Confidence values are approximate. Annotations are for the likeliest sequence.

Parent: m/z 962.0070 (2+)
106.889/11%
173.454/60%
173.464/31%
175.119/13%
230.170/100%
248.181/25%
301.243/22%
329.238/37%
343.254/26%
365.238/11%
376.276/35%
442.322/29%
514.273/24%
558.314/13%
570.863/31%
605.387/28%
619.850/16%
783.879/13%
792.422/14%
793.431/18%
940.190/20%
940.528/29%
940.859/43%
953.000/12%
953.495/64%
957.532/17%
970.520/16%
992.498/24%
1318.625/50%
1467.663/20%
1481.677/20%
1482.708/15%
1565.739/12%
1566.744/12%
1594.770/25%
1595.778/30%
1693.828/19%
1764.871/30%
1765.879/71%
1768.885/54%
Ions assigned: 376.276: y(1), 970.520: y(6), 1318.625: y(9), 1481.677: y(10), 1594.770: y(11), 329.238: b(1), 442.322: b(2), 605.387: b(3), 953.495: b(6), 301.243: a(1), 953.000: p-18^2, 230.170: whole tag, 1595.778: y(11) M+1
Match: [TMT6plex]-VLYPNDNFFEGK[TMT6plex], carrying a sodium ion in place of a proton (+21.982 Da) at an undetermined site
Assignment confidence: uncertain
Measured neutral mass: 1921.999 Da

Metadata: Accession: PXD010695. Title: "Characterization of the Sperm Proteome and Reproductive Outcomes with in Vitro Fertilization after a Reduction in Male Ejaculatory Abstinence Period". Sample origin: Homo sapiens. Recorded for this sample: material: sperm from semen; clinical group: normal. The peptides result from digestion with trypsin. Which instrument and fragmentation? Orbitrap Fusion and HCD.